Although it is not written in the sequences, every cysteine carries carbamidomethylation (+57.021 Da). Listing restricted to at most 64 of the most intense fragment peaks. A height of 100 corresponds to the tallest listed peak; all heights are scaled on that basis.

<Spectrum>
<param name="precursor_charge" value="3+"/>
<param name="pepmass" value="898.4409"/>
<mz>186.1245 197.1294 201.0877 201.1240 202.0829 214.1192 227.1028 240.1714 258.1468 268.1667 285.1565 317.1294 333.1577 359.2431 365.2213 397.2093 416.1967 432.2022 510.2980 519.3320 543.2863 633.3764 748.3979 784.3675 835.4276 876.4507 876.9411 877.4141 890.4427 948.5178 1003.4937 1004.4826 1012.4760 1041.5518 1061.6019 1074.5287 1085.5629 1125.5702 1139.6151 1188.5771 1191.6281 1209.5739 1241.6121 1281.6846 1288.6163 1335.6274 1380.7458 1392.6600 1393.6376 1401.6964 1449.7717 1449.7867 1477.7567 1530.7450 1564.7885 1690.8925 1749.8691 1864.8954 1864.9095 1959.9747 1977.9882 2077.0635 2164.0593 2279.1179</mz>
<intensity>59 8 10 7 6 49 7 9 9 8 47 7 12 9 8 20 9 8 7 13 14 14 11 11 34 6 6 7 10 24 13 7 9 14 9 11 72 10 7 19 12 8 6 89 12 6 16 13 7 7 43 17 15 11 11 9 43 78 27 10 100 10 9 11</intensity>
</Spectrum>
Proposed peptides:
1. NVAMNSVIN(deam)GQSGTEEIISDNPFKK [0.95]
Mods: deamidation on N9
Formula: C114H185N31O42S
Intensity explained: 47%
Cleavages seen: 15 of 24
Species: Danio rerio
Residues the ladder does not order: N1-V2, N5-S6, G10-Q11, G13-E16, P22-K25
Peak labels: 1977.99 = y18 | 1864.90 = y17 | 186.12 = a2 | 214.12 = b2 | 285.16 = b3 | 1749.87 = y16 | 835.43 = y7 | 948.52 = y8 | 1477.76 = y13 | 633.38 = y5 | 519.33 = y4 | 1564.79 = y14 | 748.40 = y6 | 2077.06 = y19 | 1959.97 = y18-18 | 1061.60 = y9 | 416.20 = b4 | 317.13 = AMN internal | 201.12 = IS internal | 202.08 = NS internal

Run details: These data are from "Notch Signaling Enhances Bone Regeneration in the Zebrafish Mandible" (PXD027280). The sample derives from Danio rerio. Protease for the digest: trypsin. The peptides were measured on Q Exactive HF. Where isotope peaks gave a fragment's charge, it was converted to its singly charged m/z.